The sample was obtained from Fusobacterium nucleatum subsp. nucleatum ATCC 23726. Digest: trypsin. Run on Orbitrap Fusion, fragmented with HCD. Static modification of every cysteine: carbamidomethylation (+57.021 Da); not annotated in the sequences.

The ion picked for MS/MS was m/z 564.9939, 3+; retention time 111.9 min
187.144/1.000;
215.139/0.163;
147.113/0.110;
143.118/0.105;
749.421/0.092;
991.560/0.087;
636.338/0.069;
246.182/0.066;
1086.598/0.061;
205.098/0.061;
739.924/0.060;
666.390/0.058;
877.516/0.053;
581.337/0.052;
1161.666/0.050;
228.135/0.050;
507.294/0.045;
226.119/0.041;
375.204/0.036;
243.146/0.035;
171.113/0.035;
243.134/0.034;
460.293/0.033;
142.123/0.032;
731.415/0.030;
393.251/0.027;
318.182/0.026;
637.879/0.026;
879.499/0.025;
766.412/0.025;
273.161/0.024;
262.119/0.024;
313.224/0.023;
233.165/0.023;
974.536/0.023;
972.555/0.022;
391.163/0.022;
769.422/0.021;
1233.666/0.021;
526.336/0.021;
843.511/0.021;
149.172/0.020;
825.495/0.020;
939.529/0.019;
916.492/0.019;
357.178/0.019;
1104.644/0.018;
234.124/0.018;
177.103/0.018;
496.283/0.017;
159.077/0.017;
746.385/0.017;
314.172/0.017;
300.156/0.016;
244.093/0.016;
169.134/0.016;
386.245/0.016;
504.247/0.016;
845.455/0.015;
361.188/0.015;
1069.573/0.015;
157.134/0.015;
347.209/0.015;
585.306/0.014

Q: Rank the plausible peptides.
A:
1. TLFGLGLNKIENFVK (99%)

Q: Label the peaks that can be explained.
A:
143.118,int(GL-28)
147.113,y1
171.113,int(GL)
177.103,int(FG-28)
187.144,a2
205.098,int(FG)
215.139,b2
228.135,int(LN)
234.124,int(NF-28)
243.134,int(IE)
243.146,int(NK)
244.093,int(EN)
246.182,y2
262.119,int(NF)
318.182,int(LFG)
357.178,int(IEN)
361.188,int(NFV)
375.204,int(FGLG)
391.163,int(ENF)
393.251,y3
496.283,y8^2
504.247,int(IENF)
507.294,y4
581.337,y10^2
636.338,y5
637.879,y11^2
666.390,y12^2
731.415,y6-18
739.924,y13^2
749.421,y6
877.516,y7
974.536,y8-17
991.560,y8
1104.644,y9
1161.666,y10

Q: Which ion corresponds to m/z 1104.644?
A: For m/z 1104.644, the assignment is y9: the last 9 residues (LNKIENFVK), charge 1+.

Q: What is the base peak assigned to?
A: m/z 187.144 = a2; the first 2 residues (TL), charge 1+, minus CO.